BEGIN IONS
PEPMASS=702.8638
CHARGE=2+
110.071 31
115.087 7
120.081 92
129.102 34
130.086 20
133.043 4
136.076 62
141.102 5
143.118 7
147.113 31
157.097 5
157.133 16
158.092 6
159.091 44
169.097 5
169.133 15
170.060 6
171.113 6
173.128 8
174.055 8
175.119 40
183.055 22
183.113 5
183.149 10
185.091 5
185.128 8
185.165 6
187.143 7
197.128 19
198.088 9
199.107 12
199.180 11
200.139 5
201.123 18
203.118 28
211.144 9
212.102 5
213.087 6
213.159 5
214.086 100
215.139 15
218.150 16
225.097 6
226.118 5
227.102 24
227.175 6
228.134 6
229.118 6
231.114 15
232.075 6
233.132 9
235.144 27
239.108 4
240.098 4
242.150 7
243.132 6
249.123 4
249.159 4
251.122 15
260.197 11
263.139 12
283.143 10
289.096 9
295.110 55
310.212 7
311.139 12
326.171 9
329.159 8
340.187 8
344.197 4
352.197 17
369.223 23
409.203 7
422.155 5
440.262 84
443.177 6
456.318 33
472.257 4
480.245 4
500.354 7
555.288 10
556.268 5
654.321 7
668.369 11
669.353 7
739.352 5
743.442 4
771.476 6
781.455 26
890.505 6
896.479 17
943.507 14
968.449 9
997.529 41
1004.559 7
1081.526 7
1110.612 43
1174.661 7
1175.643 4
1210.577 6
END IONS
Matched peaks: 175.12 [y1] | 369.22 [y3] | 440.26 [y4] | 555.29 [y5] | 668.37 [y6] | 781.46 [y7] | 896.48 [y8] | 997.53 [y9] | 1110.61 [y10] | 295.11 [b2] | 158.09 [y1-NH3] | 352.20 [y3-NH3] | 231.11 [b2-CH4SO] | 344.20 [b3-CH4SO] | 120.08 [F immonium]
Top hit: FM[Oxidation]ITDILDAPPR (confident)
Calculated monoisotopic mass: 1403.7119 Da | Precursor error: +0.8 ppm | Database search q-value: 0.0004 | Order taken from the database: F1-M2

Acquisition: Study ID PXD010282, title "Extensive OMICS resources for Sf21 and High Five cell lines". Organisms in this study: Spodoptera frugiperda and Trichoplusia ni. Sample details: strain: Sf21; material: cells; extract: tryptic peptides, high pH reversed-phase prefractionated; method: MaxQuant Andromeda peak list, HCD FTMS. The proteins underwent trypsin digestion. Fragment peaks have been charge-reduced to 1+ wherever their charge could be determined.